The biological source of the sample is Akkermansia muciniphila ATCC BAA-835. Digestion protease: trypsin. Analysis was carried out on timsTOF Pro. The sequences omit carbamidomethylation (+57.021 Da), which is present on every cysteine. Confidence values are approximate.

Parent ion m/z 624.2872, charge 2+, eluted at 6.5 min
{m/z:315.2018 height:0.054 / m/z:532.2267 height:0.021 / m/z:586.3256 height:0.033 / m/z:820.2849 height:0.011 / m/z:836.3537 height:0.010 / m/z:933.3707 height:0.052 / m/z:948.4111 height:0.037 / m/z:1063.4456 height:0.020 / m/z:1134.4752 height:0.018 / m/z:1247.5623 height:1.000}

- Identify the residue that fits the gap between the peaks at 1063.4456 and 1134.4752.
  The separation is 71.0296, consistent with alanine (A) at residue mass 71.0371.

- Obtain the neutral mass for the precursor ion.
  1246.560 Da, obtained as 2 × (m/z − 1.00728).

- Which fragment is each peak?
  m/z 315.2018: y3+
m/z 532.2267: y9++
m/z 586.3256: y5+
m/z 933.3707: b8+
m/z 948.4111: y8+
m/z 1063.4456: y9+
m/z 1134.4752: y10+
m/z 1247.5623: prec+

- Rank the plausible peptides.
  LADCSDRDPAK
How sure: very strong, 99%

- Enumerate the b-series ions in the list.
  b8.

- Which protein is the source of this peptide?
  DNA gyrase subunit B (gyrB, B2URM5), residues 437 to 447.

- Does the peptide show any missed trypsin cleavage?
  1: after R7.

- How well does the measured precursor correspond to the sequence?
  The calculated m/z is 624.2879, so the error is -1.1 ppm.